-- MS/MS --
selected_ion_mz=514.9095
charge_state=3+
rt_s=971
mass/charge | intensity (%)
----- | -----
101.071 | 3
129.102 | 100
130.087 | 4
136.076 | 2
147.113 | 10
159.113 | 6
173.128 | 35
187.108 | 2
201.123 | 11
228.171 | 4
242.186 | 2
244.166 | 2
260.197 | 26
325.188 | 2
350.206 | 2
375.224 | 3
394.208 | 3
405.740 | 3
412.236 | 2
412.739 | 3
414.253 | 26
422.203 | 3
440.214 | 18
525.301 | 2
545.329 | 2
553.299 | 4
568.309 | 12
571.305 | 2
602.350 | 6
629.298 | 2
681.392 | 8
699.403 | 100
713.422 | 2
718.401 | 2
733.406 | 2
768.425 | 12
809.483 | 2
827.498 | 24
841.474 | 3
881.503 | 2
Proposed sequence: M[Oxidation]QNTSEQYDAVIK
Reliability: likely, 75%
Observed mass: 1541.707 Da
Fragment ions:
  147.113 y1
  260.197 y2
  545.329 y5
  129.102 y1-H2O
  130.087 y1-NH3
  242.186 y2-H2O
  101.071 immonium Q
  136.076 immonium Y

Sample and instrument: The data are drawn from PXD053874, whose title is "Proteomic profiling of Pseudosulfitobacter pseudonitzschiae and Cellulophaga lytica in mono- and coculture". Species listed for the study: Cellulophaga lytica and Pseudosulfitobacter pseudonitzschiae. Recorded for this sample: material: cells from agar colonies; medium: RMAR agar (1.2% agar). The proteins underwent trypsin digestion. Fragment spectra were generated by HCD and measured on Orbitrap Exploris 480.